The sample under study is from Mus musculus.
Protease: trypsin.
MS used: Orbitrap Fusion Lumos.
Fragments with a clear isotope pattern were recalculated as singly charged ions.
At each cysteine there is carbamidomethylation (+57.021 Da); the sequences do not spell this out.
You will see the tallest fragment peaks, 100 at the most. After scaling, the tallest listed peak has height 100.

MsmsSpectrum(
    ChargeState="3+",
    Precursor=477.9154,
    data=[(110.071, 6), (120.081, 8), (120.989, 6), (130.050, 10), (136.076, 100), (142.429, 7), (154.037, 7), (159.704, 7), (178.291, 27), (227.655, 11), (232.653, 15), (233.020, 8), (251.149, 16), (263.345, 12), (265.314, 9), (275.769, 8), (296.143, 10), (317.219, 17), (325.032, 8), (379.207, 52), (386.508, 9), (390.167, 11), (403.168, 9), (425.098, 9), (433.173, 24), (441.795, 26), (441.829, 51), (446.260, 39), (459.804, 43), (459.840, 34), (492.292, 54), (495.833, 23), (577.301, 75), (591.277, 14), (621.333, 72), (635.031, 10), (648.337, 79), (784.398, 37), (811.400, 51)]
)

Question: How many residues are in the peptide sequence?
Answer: A total of 12 residues.

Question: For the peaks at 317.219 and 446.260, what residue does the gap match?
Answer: Here the gap is 129.041, a match for glutamate (E) with its residue mass of 129.043.

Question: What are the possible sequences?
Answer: IHQIEYAMEAVK
Posterior probability: 0.99

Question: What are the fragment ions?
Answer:
y3: 317.219
y4: 446.260
y5: 577.301
y6: 648.337
y7: 811.400
b2: 251.149
b3: 379.207
b4: 492.292
b5: 621.333
b6: 784.398
imm H: 110.071
imm Y: 136.076

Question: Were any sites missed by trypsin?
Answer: Count: 0.

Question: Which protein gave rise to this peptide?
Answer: Proteasome subunit alpha type-1 (Psma1, Q9R1P4), residues 19 to 30.

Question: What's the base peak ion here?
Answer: Ion imm Y is the peak at m/z 136.076: the immonium ion of tyrosine.

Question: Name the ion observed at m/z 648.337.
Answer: m/z: 648.337 | Ion: y6 | Description: the last 6 residues (AMEAVK), charge 1+